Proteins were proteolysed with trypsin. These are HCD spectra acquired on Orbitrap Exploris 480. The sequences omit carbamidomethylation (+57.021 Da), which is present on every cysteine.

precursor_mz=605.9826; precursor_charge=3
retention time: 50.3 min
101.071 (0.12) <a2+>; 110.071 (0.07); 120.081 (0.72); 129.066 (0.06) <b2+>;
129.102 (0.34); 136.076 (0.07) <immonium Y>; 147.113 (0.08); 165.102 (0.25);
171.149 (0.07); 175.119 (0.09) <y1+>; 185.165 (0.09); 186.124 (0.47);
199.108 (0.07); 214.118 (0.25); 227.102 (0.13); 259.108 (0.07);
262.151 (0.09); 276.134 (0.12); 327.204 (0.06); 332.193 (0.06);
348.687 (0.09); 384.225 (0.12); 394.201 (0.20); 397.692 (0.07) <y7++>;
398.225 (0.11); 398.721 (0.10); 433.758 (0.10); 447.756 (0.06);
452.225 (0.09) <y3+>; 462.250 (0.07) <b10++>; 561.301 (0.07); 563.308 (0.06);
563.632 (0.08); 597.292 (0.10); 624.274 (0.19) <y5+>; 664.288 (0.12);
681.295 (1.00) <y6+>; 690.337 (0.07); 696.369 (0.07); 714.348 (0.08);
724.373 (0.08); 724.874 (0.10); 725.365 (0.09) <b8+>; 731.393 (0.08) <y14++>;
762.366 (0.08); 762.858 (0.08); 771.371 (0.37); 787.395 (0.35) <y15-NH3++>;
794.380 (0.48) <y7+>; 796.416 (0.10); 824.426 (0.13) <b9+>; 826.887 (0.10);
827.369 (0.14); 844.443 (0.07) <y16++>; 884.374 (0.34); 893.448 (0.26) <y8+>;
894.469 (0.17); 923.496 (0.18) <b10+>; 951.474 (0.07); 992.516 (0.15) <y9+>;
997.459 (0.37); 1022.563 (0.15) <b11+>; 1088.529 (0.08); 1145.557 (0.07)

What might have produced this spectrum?
GAPEAGNKVVVIGGDNYR
Confidence: near certain
Apparently also in the isolation window: NVLGYTDADSR, 2+, precursor 605.79. Ions: b2+ 214.12, y2+ 262.15, b3+ 327.20, b4+ 384.23, y6+ 664.29, y8+ 884.37, y9+ 997.46